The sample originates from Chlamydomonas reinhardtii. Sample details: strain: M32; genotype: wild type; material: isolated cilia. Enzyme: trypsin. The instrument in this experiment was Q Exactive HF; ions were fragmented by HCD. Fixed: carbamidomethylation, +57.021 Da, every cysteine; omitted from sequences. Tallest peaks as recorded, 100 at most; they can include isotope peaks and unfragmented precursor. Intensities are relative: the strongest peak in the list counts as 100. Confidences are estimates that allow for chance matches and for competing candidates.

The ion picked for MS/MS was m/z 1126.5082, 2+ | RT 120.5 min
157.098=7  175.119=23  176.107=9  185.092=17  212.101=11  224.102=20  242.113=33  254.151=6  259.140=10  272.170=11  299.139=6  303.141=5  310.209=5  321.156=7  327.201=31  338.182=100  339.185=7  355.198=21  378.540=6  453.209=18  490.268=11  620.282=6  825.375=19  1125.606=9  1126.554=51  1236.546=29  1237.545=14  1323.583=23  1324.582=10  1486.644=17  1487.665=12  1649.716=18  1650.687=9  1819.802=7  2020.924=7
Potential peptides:
#1 FTPSGLYYSPNAEGSLDDYR | fairly confident, 90%
Calculated mass: 2251.0069 Da; Mass error: -2.3 ppm; Intensity explained: 67%; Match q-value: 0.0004; Protein: AAA+ ATPase domain-containing protein (CHLRE_14g627576v5, A0A2K3CYE9); Residues: 3824-3843; Organism: Chlamydomonas reinhardtii; Observed mass: 2251.002 Da
Matched peaks:
| m/z | ion |
|---|---|
| 157.098 | internal PS-CO |
| 175.119 | y1 |
| 185.092 | internal PS |
| 212.101 | internal PN |
| 224.102 | internal PSG-H2O |
| 242.113 | internal PSG |
| 321.156 | y2-NH3 |
| 338.182 | y2 |
| 339.185 | y2 isotope |
| 355.198 | internal PSGL |
| 453.209 | y3 |
| 825.375 | y7 |
| 1236.546 | y11 |
| 1237.545 | y11 isotope |
| 1323.583 | y12 |
| 1324.582 | y12 isotope |
| 1486.644 | y13 |
| 1649.716 | y14 |
| 1819.802 | y16 |